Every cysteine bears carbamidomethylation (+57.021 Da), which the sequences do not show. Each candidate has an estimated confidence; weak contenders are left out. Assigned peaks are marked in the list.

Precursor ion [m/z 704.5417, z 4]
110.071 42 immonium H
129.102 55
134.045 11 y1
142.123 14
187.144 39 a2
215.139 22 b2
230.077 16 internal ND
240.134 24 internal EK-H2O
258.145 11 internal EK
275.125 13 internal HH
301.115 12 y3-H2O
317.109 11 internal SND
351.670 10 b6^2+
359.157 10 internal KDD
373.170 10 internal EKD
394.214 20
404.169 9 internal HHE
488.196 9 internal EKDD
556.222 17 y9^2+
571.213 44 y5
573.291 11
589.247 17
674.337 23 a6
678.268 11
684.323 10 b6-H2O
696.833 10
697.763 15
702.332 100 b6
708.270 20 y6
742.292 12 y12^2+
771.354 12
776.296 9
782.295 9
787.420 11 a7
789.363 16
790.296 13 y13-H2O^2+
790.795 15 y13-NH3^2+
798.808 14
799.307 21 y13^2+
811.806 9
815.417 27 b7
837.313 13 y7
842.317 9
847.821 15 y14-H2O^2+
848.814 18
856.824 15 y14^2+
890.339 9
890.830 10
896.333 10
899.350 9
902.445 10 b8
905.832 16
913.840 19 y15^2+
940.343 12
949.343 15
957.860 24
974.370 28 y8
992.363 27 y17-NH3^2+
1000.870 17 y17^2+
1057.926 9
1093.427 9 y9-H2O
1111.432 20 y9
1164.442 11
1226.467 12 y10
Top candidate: LTEKDDISSNDNQEDHHEHHN[Deamidated]NAD, 0.60 / LTEKDDISSNDNQEDHHEHHNN[Deamidated]AD, 0.35
The site of the modification is ambiguous.
Observed mass: 2814.138 Da

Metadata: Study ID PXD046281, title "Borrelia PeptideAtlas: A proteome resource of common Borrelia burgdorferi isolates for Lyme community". Organism of origin: Borreliella burgdorferi. Conditions of this sample: run type: fraction series; strain: B31-5A4; extract: total proteome, high pH reversed-phase fractionation; fraction: fraction 4.